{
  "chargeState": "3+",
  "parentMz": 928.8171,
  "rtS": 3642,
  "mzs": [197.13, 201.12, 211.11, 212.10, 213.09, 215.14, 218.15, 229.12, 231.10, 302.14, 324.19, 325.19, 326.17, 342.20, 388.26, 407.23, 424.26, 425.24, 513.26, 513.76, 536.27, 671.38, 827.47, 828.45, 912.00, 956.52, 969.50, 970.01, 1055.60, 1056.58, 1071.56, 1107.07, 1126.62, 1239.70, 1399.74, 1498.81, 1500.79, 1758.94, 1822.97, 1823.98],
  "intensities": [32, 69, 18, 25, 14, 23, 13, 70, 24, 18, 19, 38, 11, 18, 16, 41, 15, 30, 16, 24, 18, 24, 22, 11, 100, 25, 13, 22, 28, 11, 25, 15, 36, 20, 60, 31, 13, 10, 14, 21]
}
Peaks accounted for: int LT-H2O = 197.13 | a2 = 201.12 | b2-H2O = 211.11 | int PN = 212.10 | int DP = 213.09 | int LT = 215.14 | y2 = 218.15 | b2 = 229.12 | int TE = 231.10 | int TEA = 302.14 | b3-H2O = 324.19 | int PNL = 325.19 | b3 = 342.20 | y4 = 388.26 | int PNLV = 424.26 | b4-H2O = 425.24 | y7 = 671.38 | y8 = 827.47 | y17++ = 912.00 | y9 = 956.52 | y18++ = 969.50 | y18++ iso1 = 970.01 | y10 = 1055.60 | y20++ = 1071.56 | y21++ = 1107.07 | y11 = 1126.62 | y12 = 1239.70 | y13 = 1399.74 | y14 = 1498.81 | y17 = 1822.97 | y17 iso1 = 1823.98
Top hit: EVLTEAGFDPNLVC[+57.0215]LAVERPGEGIAK [0.99]
Calculated mass: 2783.4164 Da | Bonds covered: 16 of 25 | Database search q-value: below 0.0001 | Order not shown by the fragments: E1-V2, T4-E5, G7-F8, P10-L12, P20-E22, G23-I24, A25-K26

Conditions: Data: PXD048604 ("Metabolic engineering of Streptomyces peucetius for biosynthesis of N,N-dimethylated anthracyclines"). Material from Streptomyces peucetius subsp. caesius was analysed. The peptides come from proteins digested with trypsin. MS/MS on Q Exactive HF, fragmentation by HCD.